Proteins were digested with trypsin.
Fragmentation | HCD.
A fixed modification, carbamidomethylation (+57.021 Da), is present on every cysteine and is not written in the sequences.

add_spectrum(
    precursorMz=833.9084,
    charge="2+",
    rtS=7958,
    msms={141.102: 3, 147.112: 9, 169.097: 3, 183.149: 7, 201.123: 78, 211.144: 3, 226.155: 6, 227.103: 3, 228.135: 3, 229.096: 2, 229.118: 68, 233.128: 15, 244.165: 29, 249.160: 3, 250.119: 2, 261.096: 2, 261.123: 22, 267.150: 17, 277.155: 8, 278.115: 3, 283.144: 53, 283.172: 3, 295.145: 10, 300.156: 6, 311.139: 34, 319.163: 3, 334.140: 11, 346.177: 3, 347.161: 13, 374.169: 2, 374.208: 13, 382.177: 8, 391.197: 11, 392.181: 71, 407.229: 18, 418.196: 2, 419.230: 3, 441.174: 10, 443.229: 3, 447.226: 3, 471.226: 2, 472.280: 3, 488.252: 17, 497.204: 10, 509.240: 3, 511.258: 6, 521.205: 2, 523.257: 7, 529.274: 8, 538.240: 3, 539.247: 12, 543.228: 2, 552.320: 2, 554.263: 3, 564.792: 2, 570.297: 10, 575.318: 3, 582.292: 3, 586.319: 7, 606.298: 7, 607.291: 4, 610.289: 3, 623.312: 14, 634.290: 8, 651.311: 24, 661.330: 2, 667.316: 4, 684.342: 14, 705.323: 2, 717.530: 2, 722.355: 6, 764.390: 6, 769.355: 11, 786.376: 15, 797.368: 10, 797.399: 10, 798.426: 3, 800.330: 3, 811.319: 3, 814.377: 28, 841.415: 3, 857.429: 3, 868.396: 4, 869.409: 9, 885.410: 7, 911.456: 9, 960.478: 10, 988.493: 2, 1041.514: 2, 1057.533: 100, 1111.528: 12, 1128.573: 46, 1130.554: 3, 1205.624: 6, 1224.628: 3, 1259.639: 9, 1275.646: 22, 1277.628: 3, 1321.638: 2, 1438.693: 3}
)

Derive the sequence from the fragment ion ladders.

The neutral mass of the precursor (m/z 833.9084, 2+) is 1665.802 Da.

y ions: C-terminus first, starting mass water plus a proton (19.018):
y1 147.112: +128.094 = K
y2 244.165: +97.053 = P
y3 407.229: +163.064 = Y
y4 570.297: +163.068 = Y
y5 684.342: +114.045 = N
y7 960.478: +276.136 = a gap that fits L/I + Y (order open)
y8 1057.533: +97.055 = P
y9 1128.573: +71.040 = A
y10 1275.646: +147.073 = F
y11 1438.693: +163.047 = Y
Between the last y ion and the whole peptide (MH+): 228.12 = a gap that fits D + L/I, or E + V (order open)

We read the b series from the N-terminus, starting from a proton (1.007):
b2 229.118: +228.111 = a gap that fits D + L/I, or E + V, or M + P (order open)
b3 392.181: +163.063 = Y
b4 539.247: +147.066 = F
b5 610.289: +71.042 = A

Putting the steps together: (228.111 Da)YFAP(276.136 Da)NYYPK. This is not a full sequence.

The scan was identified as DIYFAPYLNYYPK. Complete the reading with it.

The gap of 228.111 is DI, calculated 228.111.
The gap of 276.136 is YL, calculated 276.147.
Total: 1665.808 Da calculated, 1665.802 Da from the precursor.

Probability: 0.99
Matched peaks:
m/z 141.10: int AP-CO
m/z 147.11: y1
m/z 169.10: int AP
m/z 201.12: a2
m/z 226.16: y2-H2O
m/z 228.14: int LN
m/z 229.12: b2
m/z 233.13: int PY-CO
m/z 244.17: y2
m/z 249.16: int IY-CO
m/z 250.12: int NY-CO
m/z 261.12: int PY
m/z 277.16: int IY
m/z 278.12: int NY
m/z 283.14: int YF-CO
m/z 311.14: int YF
m/z 374.17: b3-H2O
m/z 374.21: int PYL
m/z 382.18: int YFA
m/z 391.20: int YLN
m/z 392.18: b3
m/z 407.23: y3
m/z 441.17: int NYY
m/z 488.25: int PYLN
m/z 511.26: a4
m/z 529.27: y8++
m/z 539.25: b4
m/z 554.26: int YLNY
m/z 564.79: y9++
m/z 570.30: y4
m/z 582.29: a5
m/z 610.29: b5
m/z 651.31: int PYLNY
m/z 667.32: y5-NH3
m/z 684.34: y5
m/z 814.38: int PYLNYY
m/z 960.48: y7
m/z 1057.53: y8
m/z 1111.53: y9-NH3
m/z 1128.57: y9
m/z 1275.65: y10
m/z 1438.69: y11